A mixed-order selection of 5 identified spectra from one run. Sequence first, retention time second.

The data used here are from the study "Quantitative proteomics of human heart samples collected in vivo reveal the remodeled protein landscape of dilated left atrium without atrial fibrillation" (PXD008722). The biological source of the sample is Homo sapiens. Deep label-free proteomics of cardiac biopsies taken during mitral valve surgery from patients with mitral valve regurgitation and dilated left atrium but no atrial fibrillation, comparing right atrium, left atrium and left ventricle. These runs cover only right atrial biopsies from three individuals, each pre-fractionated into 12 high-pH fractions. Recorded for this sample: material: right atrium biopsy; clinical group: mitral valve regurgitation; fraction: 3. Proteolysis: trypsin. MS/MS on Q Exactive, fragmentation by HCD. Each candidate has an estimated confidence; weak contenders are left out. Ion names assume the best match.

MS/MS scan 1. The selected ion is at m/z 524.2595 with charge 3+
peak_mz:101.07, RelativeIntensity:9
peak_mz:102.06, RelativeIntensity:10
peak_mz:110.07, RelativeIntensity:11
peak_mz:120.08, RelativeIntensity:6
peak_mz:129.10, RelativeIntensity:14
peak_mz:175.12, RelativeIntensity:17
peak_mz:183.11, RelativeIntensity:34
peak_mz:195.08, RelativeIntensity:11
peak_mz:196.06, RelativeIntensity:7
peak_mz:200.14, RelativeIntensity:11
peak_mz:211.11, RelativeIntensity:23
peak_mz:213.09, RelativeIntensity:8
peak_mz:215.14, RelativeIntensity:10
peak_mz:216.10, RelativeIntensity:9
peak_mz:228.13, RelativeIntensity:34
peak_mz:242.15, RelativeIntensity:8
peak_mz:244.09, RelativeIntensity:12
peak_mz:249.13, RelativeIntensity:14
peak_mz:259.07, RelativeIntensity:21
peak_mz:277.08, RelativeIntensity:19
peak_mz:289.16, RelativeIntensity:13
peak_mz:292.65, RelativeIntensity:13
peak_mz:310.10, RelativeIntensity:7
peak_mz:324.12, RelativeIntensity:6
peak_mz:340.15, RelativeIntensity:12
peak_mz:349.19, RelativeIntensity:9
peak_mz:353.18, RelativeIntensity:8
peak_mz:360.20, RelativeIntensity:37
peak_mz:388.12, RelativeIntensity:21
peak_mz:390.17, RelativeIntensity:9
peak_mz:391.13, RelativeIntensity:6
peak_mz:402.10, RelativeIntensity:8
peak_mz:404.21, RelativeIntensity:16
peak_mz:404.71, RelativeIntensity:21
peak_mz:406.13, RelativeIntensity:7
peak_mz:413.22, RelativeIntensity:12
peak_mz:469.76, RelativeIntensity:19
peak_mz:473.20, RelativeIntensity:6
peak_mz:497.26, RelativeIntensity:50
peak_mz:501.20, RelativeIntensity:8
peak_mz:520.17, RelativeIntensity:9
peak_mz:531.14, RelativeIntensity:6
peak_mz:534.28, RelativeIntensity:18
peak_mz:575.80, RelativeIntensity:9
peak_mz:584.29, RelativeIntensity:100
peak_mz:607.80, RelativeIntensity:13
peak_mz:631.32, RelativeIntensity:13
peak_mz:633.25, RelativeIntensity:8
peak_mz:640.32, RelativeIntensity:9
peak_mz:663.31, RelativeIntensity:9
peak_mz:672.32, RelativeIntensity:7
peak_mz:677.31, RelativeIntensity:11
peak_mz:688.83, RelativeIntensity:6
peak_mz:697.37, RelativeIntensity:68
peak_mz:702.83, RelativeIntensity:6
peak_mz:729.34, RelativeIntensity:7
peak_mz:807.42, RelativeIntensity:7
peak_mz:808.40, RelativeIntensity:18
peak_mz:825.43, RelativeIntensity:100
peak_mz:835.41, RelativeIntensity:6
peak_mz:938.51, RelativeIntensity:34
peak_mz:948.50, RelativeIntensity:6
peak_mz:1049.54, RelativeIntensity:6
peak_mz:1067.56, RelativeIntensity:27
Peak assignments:
y1 175.12
y2 289.16
y3 360.20
y4 497.26
y4(2+) 249.13
y5 584.29
y5(2+) 292.65
y6 697.37
y6(2+) 349.19
y7 825.43
y7(2+) 413.22
y8 938.51
y8(2+) 469.76
y9 1067.56
y9(2+) 534.28
y10(2+) 607.80
y11(2+) 672.32
y12(2+) 729.34
b2 228.13
b5 633.25
y7-H2O 807.42
y7-NH3 808.40
y7-H2O(2+) 404.21
y7-NH3(2+) 404.71
y9-H2O 1049.54
y10-CH4SO(2+) 575.80
y11-CH4SO(2+) 640.32
y11-H2O(2+) 663.31
b2-NH3 211.11
b3-NH3 340.15
a2 200.14
internal NE-CO 216.10
internal IQ 242.15
internal NE 244.09
internal EM(+15.99)-H2O 259.07
internal EM(+15.99) 277.08
internal EM(+15.99)E-H2O 388.12
internal M(+15.99)EI 390.17
internal NEM(+15.99) 391.13
internal EM(+15.99)E 406.13
internal NEM(+15.99)E 520.17
imm. Q 101.07
imm. E 102.06
imm. H 110.07
First choice: LNEM(+15.99)EIQLSHANR
Confidence in the match: confident, 99%
Eluted at 23.0 min

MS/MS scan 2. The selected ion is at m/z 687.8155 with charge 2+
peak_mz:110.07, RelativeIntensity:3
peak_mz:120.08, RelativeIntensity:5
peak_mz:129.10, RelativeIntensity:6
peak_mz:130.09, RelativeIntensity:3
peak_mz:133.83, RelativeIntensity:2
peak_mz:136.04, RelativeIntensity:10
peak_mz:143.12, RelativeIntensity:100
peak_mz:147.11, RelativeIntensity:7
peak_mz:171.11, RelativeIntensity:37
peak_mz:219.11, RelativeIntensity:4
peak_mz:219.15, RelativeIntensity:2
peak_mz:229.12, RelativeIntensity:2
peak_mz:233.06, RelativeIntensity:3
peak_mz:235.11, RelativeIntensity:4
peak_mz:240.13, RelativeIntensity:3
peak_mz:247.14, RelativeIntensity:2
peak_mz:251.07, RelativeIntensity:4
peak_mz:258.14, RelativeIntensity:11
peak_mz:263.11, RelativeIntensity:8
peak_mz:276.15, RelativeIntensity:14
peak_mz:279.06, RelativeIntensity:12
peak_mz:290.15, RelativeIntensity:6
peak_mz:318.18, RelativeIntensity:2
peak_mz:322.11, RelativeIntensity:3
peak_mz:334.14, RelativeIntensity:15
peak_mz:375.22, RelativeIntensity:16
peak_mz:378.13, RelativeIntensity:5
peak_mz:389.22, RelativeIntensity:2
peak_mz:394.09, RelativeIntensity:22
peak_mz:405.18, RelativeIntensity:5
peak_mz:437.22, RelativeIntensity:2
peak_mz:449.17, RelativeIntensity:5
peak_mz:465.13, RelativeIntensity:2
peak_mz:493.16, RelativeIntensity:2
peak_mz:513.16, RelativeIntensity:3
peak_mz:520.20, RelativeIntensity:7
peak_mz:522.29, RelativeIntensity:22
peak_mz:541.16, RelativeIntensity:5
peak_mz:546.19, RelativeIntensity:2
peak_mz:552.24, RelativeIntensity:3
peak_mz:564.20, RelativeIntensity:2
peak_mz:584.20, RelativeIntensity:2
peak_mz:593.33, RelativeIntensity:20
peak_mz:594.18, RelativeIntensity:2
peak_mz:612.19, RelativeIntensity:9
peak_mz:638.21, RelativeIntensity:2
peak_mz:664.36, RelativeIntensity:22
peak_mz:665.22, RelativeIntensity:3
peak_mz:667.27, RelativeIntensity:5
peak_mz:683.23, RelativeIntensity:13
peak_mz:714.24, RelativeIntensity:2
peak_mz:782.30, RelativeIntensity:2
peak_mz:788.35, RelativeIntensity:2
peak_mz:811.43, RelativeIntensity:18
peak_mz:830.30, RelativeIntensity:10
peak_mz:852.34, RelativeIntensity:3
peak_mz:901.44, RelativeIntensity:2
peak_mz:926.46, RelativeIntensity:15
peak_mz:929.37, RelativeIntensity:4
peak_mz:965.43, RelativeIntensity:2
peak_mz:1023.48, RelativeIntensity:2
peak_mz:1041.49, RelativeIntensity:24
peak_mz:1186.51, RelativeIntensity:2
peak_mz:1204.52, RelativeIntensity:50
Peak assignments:
y1 147.11
y2 276.15
y3 375.22
y4 522.29
y5 593.33
y6 664.36
y7 811.43
y8 926.46
y9 1041.49
y10 1204.52
b2 171.11
b3 334.14
b4 449.17
b5 564.20
b7 782.30
y1-H2O 129.10
y1-NH3 130.09
y2-H2O 258.14
y9-H2O 1023.48
y10-H2O 1186.51
b5-H2O 546.19
a2 143.12
internal FA 219.11
internal FV-CO 219.15
internal VE 229.12
internal VM(+31.99)-CO 235.11
internal FV 247.14
internal M(+31.99)D-CO 251.07
internal VM(+31.99) 263.11
internal M(+31.99)D 279.06
internal FAA 290.15
internal AFV 318.18
internal VM(+31.99)D 378.13
internal AAFV 389.22
internal M(+31.99)DD 394.09
internal DFAA 405.18
internal FAAF 437.22
internal VM(+31.99)DD 493.16
internal M(+31.99)DDF 541.16
imm. F 120.08
First choice: AVM(+31.99)DDFAAFVEK
Confidence in the match: fairly confident, 90%
Eluted at 51.1 min

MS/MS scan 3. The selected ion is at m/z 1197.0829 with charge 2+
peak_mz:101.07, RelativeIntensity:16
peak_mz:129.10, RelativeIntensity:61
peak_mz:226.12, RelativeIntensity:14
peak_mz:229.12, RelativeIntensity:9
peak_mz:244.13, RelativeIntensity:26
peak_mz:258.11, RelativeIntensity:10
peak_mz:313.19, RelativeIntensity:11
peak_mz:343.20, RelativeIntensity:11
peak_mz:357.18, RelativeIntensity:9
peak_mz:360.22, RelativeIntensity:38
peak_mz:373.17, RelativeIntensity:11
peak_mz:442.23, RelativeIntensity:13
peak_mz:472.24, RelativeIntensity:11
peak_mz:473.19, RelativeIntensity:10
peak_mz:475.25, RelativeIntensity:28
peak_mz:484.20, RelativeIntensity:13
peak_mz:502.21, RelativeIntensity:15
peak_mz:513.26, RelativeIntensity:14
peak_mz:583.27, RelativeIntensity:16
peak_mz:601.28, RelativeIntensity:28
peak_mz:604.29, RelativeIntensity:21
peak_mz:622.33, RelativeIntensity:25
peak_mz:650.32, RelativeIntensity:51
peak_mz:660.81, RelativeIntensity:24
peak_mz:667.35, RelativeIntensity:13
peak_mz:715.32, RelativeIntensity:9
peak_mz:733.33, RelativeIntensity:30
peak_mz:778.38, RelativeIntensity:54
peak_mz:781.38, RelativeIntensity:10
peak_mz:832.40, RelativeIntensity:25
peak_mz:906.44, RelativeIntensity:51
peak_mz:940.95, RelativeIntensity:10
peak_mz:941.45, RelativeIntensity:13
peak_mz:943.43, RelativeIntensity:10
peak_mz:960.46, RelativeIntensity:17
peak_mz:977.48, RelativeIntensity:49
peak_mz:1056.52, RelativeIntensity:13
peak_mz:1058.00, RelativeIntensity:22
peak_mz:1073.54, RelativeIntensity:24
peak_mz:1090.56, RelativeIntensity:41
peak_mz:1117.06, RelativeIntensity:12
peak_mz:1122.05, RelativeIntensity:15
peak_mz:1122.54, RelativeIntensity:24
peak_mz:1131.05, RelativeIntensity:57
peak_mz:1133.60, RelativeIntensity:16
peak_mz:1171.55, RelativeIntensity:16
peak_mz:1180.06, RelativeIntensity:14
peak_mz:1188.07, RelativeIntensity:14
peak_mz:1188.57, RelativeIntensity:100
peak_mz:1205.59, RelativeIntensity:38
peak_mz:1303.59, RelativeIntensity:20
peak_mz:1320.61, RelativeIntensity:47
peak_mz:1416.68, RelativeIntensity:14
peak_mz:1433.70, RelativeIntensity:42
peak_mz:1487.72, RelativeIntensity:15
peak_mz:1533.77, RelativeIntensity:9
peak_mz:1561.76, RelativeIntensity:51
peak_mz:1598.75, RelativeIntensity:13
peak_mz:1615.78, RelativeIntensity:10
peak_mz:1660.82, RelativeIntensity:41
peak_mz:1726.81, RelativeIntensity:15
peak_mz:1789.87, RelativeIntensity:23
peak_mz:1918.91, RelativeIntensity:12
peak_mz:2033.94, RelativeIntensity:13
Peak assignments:
y3 360.22
y4 475.25
y5 604.29
y6 733.33
y7 832.40
y8 960.46
y9 1073.54
y10 1188.57
y11 1303.59
y12 1416.68
y13 1487.72
y14 1615.78
y16(2+) 940.95
b3 313.19
b4 442.23
b5 513.26
b6 650.32
b7 778.38
b8 906.44
b9 977.48
b10 1090.56
b11 1205.59
b12 1320.61
b12(2+) 660.81
b13 1433.70
b14 1561.76
b14(2+) 781.38
b15 1660.82
b16 1789.87
b17 1918.91
b18 2033.94
b20(2+) 1131.05
y3-NH3 343.20
y6-H2O 715.32
y8-NH3 943.43
y9-NH3 1056.52
y10-NH3 1171.55
y14-NH3 1598.75
y15-NH3 1726.81
b20-H2O(2+) 1122.05
b20-NH3(2+) 1122.54
a6 622.33
a14 1533.77
parent-H2O(2+) 1188.07
internal LD 229.12
internal DK 244.13
internal QE 258.11
internal DLQ 357.18
internal EDK 373.17
internal EDKV 472.24
internal VEED 473.19
internal EEDK 502.21
imm. Q 101.07
y16(2+) M+1 941.45
First choice: ALQEAHQQALDDLQVEEDKVN
Confidence in the match: confident, 99%
Eluted at 39.8 min

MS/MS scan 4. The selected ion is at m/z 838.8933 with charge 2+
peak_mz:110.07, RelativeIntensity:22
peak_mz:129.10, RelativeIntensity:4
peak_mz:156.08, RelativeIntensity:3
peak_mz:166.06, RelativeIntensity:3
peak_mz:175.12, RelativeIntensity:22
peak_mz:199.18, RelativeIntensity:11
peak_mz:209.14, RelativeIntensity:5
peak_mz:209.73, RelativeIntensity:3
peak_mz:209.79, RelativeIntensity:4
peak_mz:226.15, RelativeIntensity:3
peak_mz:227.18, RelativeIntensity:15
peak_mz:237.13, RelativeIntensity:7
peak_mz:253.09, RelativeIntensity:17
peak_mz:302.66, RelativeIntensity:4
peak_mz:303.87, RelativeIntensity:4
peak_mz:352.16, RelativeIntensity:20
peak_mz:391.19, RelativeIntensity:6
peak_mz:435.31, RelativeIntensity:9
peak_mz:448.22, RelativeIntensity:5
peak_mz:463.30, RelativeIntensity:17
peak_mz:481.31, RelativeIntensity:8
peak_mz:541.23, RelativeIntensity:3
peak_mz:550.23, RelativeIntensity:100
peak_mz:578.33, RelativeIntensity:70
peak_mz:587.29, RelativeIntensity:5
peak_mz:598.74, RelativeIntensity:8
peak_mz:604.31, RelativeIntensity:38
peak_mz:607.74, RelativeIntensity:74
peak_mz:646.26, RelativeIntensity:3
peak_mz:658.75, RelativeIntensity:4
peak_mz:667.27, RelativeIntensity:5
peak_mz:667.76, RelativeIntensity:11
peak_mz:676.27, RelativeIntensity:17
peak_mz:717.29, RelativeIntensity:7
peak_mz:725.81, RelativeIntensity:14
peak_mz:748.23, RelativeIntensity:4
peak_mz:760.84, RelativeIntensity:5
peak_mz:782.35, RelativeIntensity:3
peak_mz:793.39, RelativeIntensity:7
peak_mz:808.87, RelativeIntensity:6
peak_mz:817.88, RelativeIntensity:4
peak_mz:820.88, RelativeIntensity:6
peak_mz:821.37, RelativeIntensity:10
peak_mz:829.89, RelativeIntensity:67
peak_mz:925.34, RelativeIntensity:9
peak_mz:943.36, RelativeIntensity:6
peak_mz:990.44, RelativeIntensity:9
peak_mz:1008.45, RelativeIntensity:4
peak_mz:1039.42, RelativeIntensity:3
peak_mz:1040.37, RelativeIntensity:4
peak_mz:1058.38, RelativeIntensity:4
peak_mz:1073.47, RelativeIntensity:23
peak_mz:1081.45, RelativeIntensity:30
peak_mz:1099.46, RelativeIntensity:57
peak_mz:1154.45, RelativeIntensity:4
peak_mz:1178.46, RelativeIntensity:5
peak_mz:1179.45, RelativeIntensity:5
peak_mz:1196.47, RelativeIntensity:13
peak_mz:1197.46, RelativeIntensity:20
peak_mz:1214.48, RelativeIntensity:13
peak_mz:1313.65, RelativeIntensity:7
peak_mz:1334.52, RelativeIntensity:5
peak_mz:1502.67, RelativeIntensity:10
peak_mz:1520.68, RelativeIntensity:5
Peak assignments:
y1 175.12
y3 391.19
y5 604.31
y9 1099.46
y9(2+) 550.23
y10 1214.48
y10(2+) 607.74
y11(2+) 676.27
y12(2+) 725.81
y13(2+) 782.35
b2 227.18
b4 463.30
b5 578.33
b9 1073.47
b13 1502.67
y5-NH3 587.29
y9-H2O 1081.45
y9-H2O(2+) 541.23
y10-H2O 1196.47
y10-NH3 1197.46
y10-H2O(2+) 598.74
y11-NH3 1334.52
y11-H2O(2+) 667.27
y11-NH3(2+) 667.76
y12-NH3(2+) 717.29
a2 199.18
a4 435.31
parent-H2O(2+) 829.89
internal VH-CO 209.14
internal VH 237.13
internal HN(+0.98) 253.09
internal VHN(+0.98) 352.16
imm. H 110.07
First choice: LIVHN(+0.98)GYC(+57.02)DGRSER
Confidence in the match: confident, 99%
Eluted at 18.5 min

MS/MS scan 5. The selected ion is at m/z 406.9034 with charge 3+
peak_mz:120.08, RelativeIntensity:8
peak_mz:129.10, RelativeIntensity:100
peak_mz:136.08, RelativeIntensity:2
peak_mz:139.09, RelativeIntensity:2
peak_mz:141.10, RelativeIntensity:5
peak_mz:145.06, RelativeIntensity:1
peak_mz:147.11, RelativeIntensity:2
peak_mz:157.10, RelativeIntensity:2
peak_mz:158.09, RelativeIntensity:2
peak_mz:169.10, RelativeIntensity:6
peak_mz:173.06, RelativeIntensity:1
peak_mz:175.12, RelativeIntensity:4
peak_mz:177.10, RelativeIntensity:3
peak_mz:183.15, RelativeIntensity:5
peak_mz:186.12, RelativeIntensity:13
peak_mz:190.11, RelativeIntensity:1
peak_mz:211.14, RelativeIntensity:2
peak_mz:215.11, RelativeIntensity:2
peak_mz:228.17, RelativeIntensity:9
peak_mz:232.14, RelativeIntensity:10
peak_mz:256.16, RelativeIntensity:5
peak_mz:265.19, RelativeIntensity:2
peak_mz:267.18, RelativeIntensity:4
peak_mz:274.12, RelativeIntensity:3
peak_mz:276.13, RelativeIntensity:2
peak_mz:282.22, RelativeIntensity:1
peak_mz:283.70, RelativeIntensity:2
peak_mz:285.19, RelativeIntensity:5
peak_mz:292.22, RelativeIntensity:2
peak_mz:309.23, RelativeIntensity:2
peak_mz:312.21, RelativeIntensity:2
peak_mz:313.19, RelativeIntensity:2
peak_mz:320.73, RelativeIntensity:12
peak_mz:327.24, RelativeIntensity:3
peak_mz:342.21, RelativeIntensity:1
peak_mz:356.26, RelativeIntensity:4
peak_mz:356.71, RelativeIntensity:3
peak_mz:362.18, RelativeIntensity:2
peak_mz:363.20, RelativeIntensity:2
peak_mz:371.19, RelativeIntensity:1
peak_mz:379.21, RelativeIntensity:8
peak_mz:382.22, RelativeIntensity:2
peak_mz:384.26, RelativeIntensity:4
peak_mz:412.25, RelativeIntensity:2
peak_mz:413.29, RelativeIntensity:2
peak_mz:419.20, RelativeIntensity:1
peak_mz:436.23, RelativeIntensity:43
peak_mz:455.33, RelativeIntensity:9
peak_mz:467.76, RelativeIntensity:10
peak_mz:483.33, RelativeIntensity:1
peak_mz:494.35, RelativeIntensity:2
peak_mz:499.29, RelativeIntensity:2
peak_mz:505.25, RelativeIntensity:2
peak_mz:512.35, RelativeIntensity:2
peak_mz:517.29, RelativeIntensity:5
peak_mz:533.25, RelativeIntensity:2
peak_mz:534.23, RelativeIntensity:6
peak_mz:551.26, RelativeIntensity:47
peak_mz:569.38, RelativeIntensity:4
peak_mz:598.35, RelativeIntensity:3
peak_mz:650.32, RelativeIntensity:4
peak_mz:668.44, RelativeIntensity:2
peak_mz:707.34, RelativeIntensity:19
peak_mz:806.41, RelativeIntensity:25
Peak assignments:
y1 175.12
y2 232.14
y3 379.21
y3(2+) 190.11
y4 436.23
y5 551.26
y5(2+) 276.13
y6 650.32
y7 707.34
y8 806.41
y9(2+) 467.76
y10(2+) 517.29
b2 186.12
b3 285.19
b4 413.29
b5 512.35
b6 569.38
b7 668.44
y1-NH3 158.09
y2-NH3 215.11
y3-NH3 362.18
y4-NH3 419.20
y5-NH3 534.23
b2-NH3 169.10
b3-H2O 267.18
b5-H2O 494.35
internal VG-CO 129.10
internal N(+0.98)G-CO 145.06
internal VG 157.10
internal N(+0.98)G 173.06
internal KV 228.17
internal VGV 256.16
internal VKV 327.24
internal KVK 356.26
internal VGVN(+0.98) 371.19
internal VKVG 384.26
internal KVKV 455.33
imm. F 120.08
First choice: GKVKVGVN(+0.98)GFGR
Confidence in the match: confident, 99%
Eluted at 19.1 min